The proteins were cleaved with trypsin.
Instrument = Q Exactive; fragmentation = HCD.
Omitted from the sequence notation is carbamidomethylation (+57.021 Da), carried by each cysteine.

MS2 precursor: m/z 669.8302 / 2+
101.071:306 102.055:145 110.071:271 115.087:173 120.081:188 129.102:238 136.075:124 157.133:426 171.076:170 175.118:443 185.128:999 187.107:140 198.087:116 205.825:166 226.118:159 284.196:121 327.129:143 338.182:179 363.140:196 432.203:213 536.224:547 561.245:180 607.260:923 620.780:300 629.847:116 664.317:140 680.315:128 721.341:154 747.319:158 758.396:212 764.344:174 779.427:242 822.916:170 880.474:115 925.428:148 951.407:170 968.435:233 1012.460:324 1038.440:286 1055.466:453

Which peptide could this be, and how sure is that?
1. IAVSGFR(cit)AGSCGR | probable

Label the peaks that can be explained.
175.12 (y1 +R), 536.22 (y5), 607.26 (y6 +A), 764.34 (y7 +R(cit)), 968.44 (y9 +GF), 1055.47 (y10 +S), 185.13 (b2 +IA), 284.20 (b3 +V), 747.32 (y7-NH3), 951.41 (y9-NH3), 1038.44 (y10-NH3), 157.13 (a2), 187.11 (VS internal), 120.08 (F immonium)

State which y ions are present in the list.
y1, y5, y6, y7, y9 and y10.

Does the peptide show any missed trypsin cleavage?
Zero missed sites.